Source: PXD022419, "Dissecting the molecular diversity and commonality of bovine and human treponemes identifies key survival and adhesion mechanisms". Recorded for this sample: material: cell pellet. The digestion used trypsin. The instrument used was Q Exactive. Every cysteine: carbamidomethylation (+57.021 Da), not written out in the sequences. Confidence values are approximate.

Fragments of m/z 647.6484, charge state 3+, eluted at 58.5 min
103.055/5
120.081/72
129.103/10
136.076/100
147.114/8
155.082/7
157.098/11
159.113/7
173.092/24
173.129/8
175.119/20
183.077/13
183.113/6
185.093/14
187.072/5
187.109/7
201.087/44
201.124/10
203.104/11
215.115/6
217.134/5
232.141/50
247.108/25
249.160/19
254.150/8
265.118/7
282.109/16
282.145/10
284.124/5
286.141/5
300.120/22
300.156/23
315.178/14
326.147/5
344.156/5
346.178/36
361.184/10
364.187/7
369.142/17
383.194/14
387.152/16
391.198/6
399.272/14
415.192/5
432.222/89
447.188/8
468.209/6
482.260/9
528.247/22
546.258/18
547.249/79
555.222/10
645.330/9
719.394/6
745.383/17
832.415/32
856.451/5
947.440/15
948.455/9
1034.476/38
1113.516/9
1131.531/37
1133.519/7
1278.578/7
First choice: EAVYTVFPSDSVVDAEGR [99%]
Molecular formula: C85H129N21O31 | Calculated monoisotopic mass: 1939.9163 Da | Share of listed intensity explained: 77% | Backbone bonds with an ion: 12 of 17 | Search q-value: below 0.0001 | Source protein: Ig-like domain-containing protein (TPHV1_120073, A0A0B7GQT3) | Position in protein: 231-248 | Observed mass: 1939.923 Da
Fragment ions:
120.081	immonium F
136.076	immonium Y
157.098	int PS-CO
159.113	int SV-CO
173.092	a2
173.129	int TV-CO
175.119	y1
183.077	b2-H2O
183.113	int TV-H2O
185.093	int PS
187.072	int DA
187.109	int SV
201.087	b2
201.124	int TV
215.115	y2-NH3
232.141	y2
247.108	int YT-H2O
265.118	int YT
282.109	int PSD-H2O
282.145	b3-H2O
286.141	int VDA
300.120	int PSD
300.156	b3
344.156	y3-NH3
361.184	y3
364.187	y7-H2O 2+
387.152	int PSDS
415.192	y4-NH3
432.222	y4
447.188	int FPSD
546.258	b5-H2O
547.249	y5
645.330	b6-H2O
745.383	y7
832.415	y8
947.440	y9
1034.476	y10
1113.516	y11-H2O
1131.531	y11